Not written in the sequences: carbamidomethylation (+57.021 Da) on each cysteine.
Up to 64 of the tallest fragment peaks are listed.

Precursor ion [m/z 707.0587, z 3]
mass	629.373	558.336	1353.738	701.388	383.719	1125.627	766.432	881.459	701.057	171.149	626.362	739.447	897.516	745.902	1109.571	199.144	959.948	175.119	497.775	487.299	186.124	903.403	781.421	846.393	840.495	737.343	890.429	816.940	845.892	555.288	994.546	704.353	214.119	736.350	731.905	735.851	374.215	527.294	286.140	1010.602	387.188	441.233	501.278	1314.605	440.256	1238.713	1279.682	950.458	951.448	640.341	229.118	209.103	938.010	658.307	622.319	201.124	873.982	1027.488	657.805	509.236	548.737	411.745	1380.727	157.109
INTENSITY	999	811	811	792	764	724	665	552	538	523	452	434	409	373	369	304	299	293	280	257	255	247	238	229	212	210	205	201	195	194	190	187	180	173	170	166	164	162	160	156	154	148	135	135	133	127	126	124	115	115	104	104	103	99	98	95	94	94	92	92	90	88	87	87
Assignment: RQELVLTGLDLDHAALQAR 0.99
Modifications: none
Elemental formula: C91H155N29O29
Theoretical neutral mass: 2118.1546 Da
Intensity explained: 73%
Bond coverage: 14 of 18
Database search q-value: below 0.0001
Organism: Cupriavidus necator
Order not fixed by the main ion series: R1-L4, Q17-A18
Peak identities: 157.11 y1-H2O, 175.12 y1, 201.12 internal LD-CO, 209.10 internal HA, 229.12 internal LD, 286.14 internal GLD, 374.22 y3, 383.72 y7^2+, 387.19 internal TGLD, 411.75 b7-H2O^2+, 440.26 b8-H2O^2+, 441.23 y8^2+, 487.30 y4, 497.78 y9^2+, 527.29 b4, 555.29 y10^2+, 558.34 y5, 626.36 b5, 629.37 y6, 640.34 y12^2+, 701.06 precursor-H2O^3+, 701.39 precursor-NH3^3+, 739.45 b6, 745.90 b13^2+, 766.43 y7, 781.42 b14^2+, 816.94 b15^2+, 840.50 b7, 881.46 y8, 897.52 b8, 994.55 y9, 1010.60 b9, 1109.57 y10, 1125.63 b10, 1238.71 b11, 1279.68 y12, 1353.74 b12, 1380.73 y13

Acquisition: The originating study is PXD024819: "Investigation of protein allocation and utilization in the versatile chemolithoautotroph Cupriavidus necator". The sample under study is from Cupriavidus necator H16. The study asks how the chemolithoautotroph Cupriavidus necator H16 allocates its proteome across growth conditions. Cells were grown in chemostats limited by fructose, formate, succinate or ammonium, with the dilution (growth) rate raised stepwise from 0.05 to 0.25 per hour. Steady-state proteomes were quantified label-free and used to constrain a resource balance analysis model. Conditions of this sample: strain: H16 (DSM 428); genome: GCA_000009285.2; material: whole cells; setting: chemostat steady state; medium: minimal medium, ammonium limitation (fructose carbon source); dilution rate: 0.25 per hour. The protease used was trypsin. The fragmentation method was HCD, and the measurements were made on Q Exactive HF.